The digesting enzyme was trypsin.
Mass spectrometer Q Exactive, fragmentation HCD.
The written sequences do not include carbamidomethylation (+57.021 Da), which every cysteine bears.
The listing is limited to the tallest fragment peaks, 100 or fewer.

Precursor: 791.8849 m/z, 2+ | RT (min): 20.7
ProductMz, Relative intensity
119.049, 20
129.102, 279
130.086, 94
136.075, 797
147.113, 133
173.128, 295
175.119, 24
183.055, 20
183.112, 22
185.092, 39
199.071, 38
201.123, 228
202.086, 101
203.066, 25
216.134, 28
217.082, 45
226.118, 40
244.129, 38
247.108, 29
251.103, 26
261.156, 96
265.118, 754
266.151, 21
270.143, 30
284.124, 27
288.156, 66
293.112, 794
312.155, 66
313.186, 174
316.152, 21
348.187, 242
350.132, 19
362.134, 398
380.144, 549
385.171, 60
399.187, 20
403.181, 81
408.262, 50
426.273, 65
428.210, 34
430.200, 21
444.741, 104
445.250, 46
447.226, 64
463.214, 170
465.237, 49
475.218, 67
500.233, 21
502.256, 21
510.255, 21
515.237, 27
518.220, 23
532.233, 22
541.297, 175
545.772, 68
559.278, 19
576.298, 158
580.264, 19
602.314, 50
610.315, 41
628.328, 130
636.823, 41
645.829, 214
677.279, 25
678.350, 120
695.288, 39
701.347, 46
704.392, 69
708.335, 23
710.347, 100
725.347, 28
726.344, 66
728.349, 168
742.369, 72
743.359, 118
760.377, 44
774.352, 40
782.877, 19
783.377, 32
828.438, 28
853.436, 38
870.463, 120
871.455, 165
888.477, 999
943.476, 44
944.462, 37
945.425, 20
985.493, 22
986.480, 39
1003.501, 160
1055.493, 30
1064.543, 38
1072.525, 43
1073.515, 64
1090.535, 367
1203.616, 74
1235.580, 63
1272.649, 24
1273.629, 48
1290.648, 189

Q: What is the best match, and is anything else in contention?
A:
- YESLSDPSKLDSNK: 99%

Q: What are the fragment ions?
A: y1 147.113, y2 261.156, y3 348.187, y4 463.214, y5 576.298, y6 704.392, y8 888.477, y8²⁺ 444.741, y9 1003.501, y9²⁺ 502.256, y10 1090.535, y10²⁺ 545.772, y11 1203.616, y11²⁺ 602.314, y12 1290.648, y12²⁺ 645.829, y13²⁺ 710.347, b2 293.112, b3 380.144, b5 580.264, b6 695.288, b11 1235.580, y1-H2O 129.102, y1-NH3 130.086, y2-NH3 244.129, y8-H2O 870.463, y8-NH3 871.455, y9-H2O 985.493, y9-NH3 986.480, y10-H2O 1072.525, y10-NH3 1073.515, y12-H2O 1272.649, y12-NH3 1273.629, y12-H2O²⁺ 636.823, y13-H2O²⁺ 701.347, b3-H2O 362.134, b4-H2O 475.218, b6-H2O 677.279, a2 265.118, parent-H2O²⁺ 782.877, int(SL-CO) 173.128, int(SL-H2O) 183.112, int(PS) 185.092, int(ES-H2O) 199.071, int(SL) 201.123, int(SD) 203.066, int(SK) 216.134, int(ES) 217.082, int(SLS-H2O) 270.143, int(SLS) 288.156, int(PSK) 313.186, int(LSD) 316.152, int(SLSD) 403.181, int(PSKL) 426.273, int(DPSK) 428.210, int(PSKLD) 541.297, int(PSKLDS) 628.328, imm Y 136.075, parent-H2O²⁺ 13C 783.377

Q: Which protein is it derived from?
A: Histidine kinase/HSP90-like ATPase domain-containing protein (BJF96_g10073, A0AA44W839), residues 46 to 59; the same sequence is also encoded elsewhere (other genes: 1).

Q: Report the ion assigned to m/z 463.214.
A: The peak at m/z 463.214 comes from y4, that is, the last 4 residues (DSNK), charge 1+.